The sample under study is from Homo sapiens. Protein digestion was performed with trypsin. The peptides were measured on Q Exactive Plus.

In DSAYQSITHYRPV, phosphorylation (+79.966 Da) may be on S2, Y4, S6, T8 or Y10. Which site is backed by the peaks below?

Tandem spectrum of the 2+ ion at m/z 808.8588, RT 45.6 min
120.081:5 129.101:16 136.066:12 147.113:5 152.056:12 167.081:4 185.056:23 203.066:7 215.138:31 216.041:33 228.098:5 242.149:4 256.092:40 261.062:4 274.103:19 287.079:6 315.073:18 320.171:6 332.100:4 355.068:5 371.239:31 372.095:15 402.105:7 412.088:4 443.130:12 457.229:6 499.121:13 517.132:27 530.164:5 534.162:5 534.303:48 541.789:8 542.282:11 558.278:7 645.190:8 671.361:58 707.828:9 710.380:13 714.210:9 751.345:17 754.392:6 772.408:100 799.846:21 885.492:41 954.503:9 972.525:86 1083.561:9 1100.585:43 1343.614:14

Y4 carries the modification: DSAY(+79.97)QSITHYRPV. Ion(s) b3 at 274.103, y11++ at 707.828 and y10 at 1343.614: match for Y4, no match for S2. Modification at Y4 explains b4 at 517.132, y8 at 972.525 and y9 at 1100.585; modification at S6 does not. For y6 at 772.408, y8 at 972.525 and y9 at 1100.585, Y4 gives a match and placement on T8 gives none.

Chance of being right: 99%
Peak annotations:
m/z 772.408: y6
m/z 972.525: y8
m/z 671.361: y5
m/z 534.303: y4
m/z 1100.585: y9
m/z 885.492: y7
m/z 256.092: b3-H2O
m/z 216.041: imm(Y(ph))
m/z 371.239: y3
m/z 215.138: y2
m/z 517.132: b4
m/z 185.056: b2-H2O
m/z 799.846: precursor-H2O++
m/z 274.103: b3
m/z 315.073: int(AY(+79.97))
m/z 751.345: y12++
m/z 372.095: int(Y(+79.97)Q)
m/z 1343.614: y10
m/z 499.121: b4-H2O
m/z 443.130: int(AY(+79.97)Q)
m/z 542.282: y9-NH3++
m/z 1083.561: y9-NH3
m/z 714.210: b6-H2O
m/z 707.828: y11++
m/z 645.190: b5
m/z 541.789: y9-H2O++
m/z 558.278: int(THYR)
m/z 203.066: b2
m/z 402.105: int(SAY(+79.97))
m/z 287.079: int(AY(+79.97)-CO)
m/z 754.392: y6-H2O
m/z 320.171: int(YR)
m/z 457.229: int(HYR)
m/z 530.164: int(SAY(+79.97)Q)